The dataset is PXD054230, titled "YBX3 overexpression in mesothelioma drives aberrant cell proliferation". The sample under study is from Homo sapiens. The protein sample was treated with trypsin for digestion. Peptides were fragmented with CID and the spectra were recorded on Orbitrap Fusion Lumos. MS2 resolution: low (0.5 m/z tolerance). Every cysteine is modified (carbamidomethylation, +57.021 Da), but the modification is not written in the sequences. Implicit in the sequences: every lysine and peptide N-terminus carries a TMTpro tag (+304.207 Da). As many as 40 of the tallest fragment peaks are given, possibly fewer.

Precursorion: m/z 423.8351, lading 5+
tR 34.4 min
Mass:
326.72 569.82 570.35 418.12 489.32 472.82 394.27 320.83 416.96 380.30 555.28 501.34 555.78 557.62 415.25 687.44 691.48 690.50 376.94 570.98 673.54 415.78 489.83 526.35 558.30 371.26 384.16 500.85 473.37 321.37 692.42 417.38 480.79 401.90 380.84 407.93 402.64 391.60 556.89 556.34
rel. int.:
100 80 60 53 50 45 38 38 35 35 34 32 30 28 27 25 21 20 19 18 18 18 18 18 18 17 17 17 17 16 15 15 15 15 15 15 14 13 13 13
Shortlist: none found
Observed mass: 2114.139 Da